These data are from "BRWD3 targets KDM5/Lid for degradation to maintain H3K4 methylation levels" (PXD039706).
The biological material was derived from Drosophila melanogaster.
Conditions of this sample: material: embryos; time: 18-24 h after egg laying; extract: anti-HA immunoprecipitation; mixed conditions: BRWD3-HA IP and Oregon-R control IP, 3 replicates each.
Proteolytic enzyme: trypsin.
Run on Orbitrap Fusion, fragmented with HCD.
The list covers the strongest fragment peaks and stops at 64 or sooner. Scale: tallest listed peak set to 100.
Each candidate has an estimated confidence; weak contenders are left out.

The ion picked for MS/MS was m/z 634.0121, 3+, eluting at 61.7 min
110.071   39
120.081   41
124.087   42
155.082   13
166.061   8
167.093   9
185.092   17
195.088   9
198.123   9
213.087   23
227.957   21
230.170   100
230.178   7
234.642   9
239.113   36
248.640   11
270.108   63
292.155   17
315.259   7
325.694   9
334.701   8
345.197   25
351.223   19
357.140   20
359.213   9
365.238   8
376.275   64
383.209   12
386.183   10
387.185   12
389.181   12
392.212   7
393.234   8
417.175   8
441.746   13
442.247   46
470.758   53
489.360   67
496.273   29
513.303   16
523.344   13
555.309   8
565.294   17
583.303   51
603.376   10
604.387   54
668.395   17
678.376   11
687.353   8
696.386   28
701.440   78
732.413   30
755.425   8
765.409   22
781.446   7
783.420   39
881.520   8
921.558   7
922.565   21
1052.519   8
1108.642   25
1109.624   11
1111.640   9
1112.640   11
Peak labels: {"y1": 376.28, "y2": 489.36, "y3": 604.39, "y4": 701.44, "y4++": 351.22, "b1": 359.21, "b2": 496.27, "b2++": 248.64, "b3": 583.30, "b3++": 292.16, "b4": 696.39, "b5": 783.42, "b5++": 392.21, "b8": 1052.52, "b3-H2O": 565.29, "b4-H2O": 678.38, "b5-H2O": 765.41, "b5-H2O++": 383.21, "a3": 555.31, "a4": 668.40, "a5": 755.43, "int(PG)": 155.08, "int(SP)": 185.09, "int(PD)": 213.09, "int(PGD)": 270.11, "int(SPGD)": 357.14, "int(PGDF)": 417.18, "immonium H": 110.07, "immonium F": 120.08, "tag ion": 230.17}
Top candidate: [TMT6plex]-EHSISPGDFPDIK[TMT6plex] (confidence 99%)
Modifications: a TMT 6/10/11-plex tag on the N-terminus and a TMT 6/10/11-plex tag on K13
Calculated monoisotopic mass: 1899.0144 Da
Precursor error: +0.1 ppm
Intensity explained: 63%
Backbone bonds with an ion: 10 of 12
From protein: AT21416p (Past1, Q8T8W3)
Position in protein: 348-360
Precursor neutral mass: 1899.014 Da